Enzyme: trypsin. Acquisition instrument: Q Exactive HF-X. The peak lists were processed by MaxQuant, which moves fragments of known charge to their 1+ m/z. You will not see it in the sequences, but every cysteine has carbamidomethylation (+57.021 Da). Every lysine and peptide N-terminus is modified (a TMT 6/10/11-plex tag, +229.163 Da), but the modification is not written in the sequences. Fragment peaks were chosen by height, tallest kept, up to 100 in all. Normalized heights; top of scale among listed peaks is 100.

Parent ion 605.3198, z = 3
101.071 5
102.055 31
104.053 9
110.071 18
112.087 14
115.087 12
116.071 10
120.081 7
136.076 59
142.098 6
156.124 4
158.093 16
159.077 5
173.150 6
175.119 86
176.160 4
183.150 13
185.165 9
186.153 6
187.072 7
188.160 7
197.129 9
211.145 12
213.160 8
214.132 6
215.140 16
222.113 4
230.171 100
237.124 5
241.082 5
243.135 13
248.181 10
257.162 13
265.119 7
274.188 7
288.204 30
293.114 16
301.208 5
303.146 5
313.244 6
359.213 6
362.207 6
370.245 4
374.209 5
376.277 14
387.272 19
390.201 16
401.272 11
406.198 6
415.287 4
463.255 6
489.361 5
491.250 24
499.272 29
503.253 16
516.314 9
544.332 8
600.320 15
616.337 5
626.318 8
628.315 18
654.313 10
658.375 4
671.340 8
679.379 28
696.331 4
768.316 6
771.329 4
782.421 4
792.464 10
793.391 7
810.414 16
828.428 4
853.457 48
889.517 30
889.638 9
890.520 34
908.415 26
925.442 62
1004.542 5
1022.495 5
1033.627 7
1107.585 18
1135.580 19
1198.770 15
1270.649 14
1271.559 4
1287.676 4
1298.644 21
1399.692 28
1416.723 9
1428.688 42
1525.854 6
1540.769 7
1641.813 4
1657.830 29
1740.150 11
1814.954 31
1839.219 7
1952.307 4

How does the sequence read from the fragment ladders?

A precursor at m/z 605.3198 with charge 3+ means a neutral mass of 1812.938 Da.

y fragments, read from the C-terminus, starting with one water and one proton (19.018):
y1 175.119: +156.101 = R
y2 274.188: +99.069 = V
y3 387.272: +113.084 = L/I
y4 516.314: +129.042 = E
y5 679.379: +163.065 = Y
y6 792.464: +113.085 = L/I
y7 889.517: +97.053 = P
y8 1004.542: +115.025 = D
Mass difference, last y ion to MH+: 809.40 = a gap, not read here

b series, read from the N-terminus, beginning at a proton (1.007):
b1 390.201: +389.194 = C(+57.02) with the terminal +229.16
b2 491.250: +101.049 = T
b3 654.313: +163.063 = Y
b4 810.414: +156.101 = R
b5 925.442: +115.028 = D
b6 1022.495: +97.053 = P
b7 1135.580: +113.085 = L/I
b8 1298.644: +163.064 = Y
b10 1540.769: +242.125 = a mass that would fit E + L/I
From the end of the b ladder to the whole peptide (MH+, less water): 255.17 = a mass that would fit R + V

Calculated mass 1812.940 Da; matched peptide CTYRDPLYEIVR. Telling L from I takes more than these masses.

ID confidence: 0.99
Peak labels: 102.055 immonium E; 112.087 immonium R-NH3; 136.076 immonium Y; 158.093 y1-NH3; 175.119 y1; 230.171 whole tag; 257.162 y2-NH3; 274.188 y2; 362.207 a1; 370.245 y3-NH3; 374.209 int PLY; 387.272 y3; 390.201 b1; 406.198 int LYE; 463.255 a2; 491.250 b2; 503.253 int PLYE; 516.314 y4; 616.337 int PLYEI; 626.318 a3; 654.313 b3; 679.379 y5; 782.421 a4; 792.464 y6; 793.391 b4-NH3; 810.414 b4; 889.517 y7; 908.415 b5-NH3; 925.442 b5; 1004.542 y8; 1022.495 b6; 1107.585 a7; 1135.580 b7; 1270.649 a8; 1298.644 b8; 1540.769 b10